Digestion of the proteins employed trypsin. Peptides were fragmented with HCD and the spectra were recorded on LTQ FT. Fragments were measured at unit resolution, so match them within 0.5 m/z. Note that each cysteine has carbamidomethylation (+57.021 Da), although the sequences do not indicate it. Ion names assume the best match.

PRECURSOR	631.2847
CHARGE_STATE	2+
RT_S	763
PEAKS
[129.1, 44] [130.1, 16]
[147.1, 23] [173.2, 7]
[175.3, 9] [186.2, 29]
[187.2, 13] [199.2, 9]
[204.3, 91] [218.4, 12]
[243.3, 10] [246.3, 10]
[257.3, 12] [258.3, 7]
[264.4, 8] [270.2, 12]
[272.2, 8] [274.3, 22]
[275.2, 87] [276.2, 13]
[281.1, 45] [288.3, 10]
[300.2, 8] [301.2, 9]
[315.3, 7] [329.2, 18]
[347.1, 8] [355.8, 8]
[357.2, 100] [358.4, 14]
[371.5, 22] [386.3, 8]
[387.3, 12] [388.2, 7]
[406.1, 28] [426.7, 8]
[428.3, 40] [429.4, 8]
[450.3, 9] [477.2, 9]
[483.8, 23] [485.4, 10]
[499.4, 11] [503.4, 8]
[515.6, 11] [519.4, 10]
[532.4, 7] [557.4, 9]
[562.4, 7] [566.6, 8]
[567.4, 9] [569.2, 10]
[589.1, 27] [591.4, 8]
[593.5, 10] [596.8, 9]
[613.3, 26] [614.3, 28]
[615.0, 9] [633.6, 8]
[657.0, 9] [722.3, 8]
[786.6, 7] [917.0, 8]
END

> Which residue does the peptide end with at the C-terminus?
K, lysine.

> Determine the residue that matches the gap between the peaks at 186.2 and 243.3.
It works out to 57.1, which fits glycine (G) (residue mass 57.0).

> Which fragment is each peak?
| m/z | ion |
|---|---|
| 129.1 | y1-H2O |
| 147.1 | y1 |
| 186.2 | b2 |
| 243.3 | b3 |
| 272.2 | a4 or b7++ |
| 300.2 | b4 |
| 387.3 | y3-H2O |
| 567.4 | y13++ |
| 591.4 | y5 |
| 614.3 | b8 |

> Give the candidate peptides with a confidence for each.
KGGGEGGAGADEEK
Estimated confidence: almost certain, 99%

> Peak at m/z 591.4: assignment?
The peak at m/z 591.4 belongs to y5, i.e. the last 5 residues (ADEEK), charge 1+.

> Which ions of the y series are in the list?
y1, y5 and y13.

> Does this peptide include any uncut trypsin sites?
Number missed: 1, directly after K1.